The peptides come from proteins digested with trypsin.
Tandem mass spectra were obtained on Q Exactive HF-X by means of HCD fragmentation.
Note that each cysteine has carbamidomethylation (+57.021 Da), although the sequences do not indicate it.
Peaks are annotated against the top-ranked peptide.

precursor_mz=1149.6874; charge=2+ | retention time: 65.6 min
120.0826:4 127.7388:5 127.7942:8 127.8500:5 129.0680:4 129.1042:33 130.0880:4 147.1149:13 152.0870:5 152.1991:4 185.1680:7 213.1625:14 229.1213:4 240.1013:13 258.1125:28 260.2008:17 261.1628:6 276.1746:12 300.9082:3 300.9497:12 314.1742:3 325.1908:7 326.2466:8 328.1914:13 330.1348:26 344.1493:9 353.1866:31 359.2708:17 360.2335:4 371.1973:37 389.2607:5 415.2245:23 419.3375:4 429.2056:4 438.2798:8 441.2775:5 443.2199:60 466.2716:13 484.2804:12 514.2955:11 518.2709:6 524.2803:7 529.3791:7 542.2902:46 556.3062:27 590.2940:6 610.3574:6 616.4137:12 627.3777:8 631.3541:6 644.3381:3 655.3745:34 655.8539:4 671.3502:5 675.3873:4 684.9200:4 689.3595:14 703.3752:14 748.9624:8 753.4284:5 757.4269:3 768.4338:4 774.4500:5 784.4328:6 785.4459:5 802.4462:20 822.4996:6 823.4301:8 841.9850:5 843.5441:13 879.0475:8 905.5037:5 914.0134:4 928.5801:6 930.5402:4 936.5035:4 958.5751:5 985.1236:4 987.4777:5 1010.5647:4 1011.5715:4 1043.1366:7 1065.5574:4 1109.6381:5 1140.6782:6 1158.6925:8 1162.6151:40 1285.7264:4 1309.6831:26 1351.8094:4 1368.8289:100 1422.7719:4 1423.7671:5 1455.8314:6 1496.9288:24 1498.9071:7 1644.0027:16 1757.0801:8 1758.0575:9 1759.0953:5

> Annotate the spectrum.
147.11 [y_1] | 260.20 [y_2] | 359.27 [y_3] | 529.38 [y_5] | 616.41 [y_6] | 843.54 [y_8] | 958.58 [y_9] | 1158.69 [y_11] | 1368.83 [y_13] | 684.92 [y_13²⁺] | 1496.93 [y_14] | 748.96 [y_14²⁺] | 1644.00 [y_15] | 822.50 [y_15²⁺] | 1757.08 [y_16] | 879.05 [y_16²⁺] | 928.58 [y_17²⁺] | 985.12 [y_18²⁺] | 330.13 [b_3] | 443.22 [b_4] | 542.29 [b_5] | 655.37 [b_6] | 802.45 [b_7] | 930.54 [b_8] | 1140.68 [b_10] | 1455.83 [b_13] | 785.45 [b_14²⁺] | 841.99 [b_15²⁺] | 914.01 [b_17²⁺] | 129.10 [y_1-H2O] | 130.09 [y_1-NH3] | 1351.81 [y_13-NH3] | 524.28 [b_5-H2O] | 784.43 [b_7-H2O] | 1010.56 [b_9-NH3] | 905.50 [b_17-NH3²⁺] | 1011.57 [b_19-NH3²⁺] | 415.22 [a_4] | 514.30 [a_5] | 627.38 [a_6] | 774.45 [a_7] | 185.17 [internal-IV-CO] | 213.16 [internal-IV] | 229.12 [internal-DI] | 261.16 [internal-LF] | 276.17 [internal-FK] | 326.25 [internal-IVL] | 328.19 [internal-DIV] | 344.15 [internal-DDI] | 360.23 [internal-VLF] | 389.26 [internal-LFK] | 441.28 [internal-DIVL] | 120.08 [F immonium]

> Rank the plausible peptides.
VDDIVLFKPLSLDNISGIVLK - firm